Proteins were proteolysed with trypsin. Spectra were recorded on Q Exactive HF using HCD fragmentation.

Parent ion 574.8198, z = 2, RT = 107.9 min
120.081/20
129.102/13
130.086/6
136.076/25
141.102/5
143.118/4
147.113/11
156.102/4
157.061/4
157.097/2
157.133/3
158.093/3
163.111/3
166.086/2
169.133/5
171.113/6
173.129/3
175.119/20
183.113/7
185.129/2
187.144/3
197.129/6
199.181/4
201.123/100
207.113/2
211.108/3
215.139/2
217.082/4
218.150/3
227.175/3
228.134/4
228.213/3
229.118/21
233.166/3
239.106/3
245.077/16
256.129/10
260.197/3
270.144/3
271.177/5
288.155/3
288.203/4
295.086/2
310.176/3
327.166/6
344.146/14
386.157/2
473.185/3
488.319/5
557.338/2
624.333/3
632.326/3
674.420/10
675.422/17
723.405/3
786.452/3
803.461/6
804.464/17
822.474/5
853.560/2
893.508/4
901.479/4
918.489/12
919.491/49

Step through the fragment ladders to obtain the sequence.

With a charge of 2+, the precursor at m/z 574.8198 amounts to 1147.625 Da as a neutral molecule.

The y series goes from the C-terminus, and its starting value is water plus a proton (19.018):
y1 147.113: +128.095 = K
y2 310.176: +163.063 = Y
y 624.333: +314.157 = a gap that could be K + W, or Q + W
y 723.405: +99.072 = V
y 822.474: +99.069 = V
y 893.508: +71.034 = A
Mass difference, last y ion to MH+: 255.12 = unidentified residues

b series, reading in from the N-terminus, initial value a proton (1.007):
b1 157.061: +156.054 = N with the terminal +42.01
b2 256.129: +99.068 = V
b3 327.166: +71.037 = A

Reading, N- to C-terminus: (ac)-NVAVV{314.157}YK (unresolved stretches are given as masses).

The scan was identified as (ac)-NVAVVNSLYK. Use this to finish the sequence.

314.157 = NSL (calculated 314.159)
The whole peptide comes to 1147.624 Da, against 1147.625 measured.

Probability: 90%
Identified fragments: 129.102 y1-H2O, 130.086 y1-NH3, 136.076 Imm-Y, 147.113 y1, 157.061 b1, 228.134 a2, 239.106 b2-NH3, 256.129 b2, 310.176 y2, 327.166 b3, 624.333 y5, 723.405 y6, 804.464 y7-H2O, 822.474 y7, 893.508 y8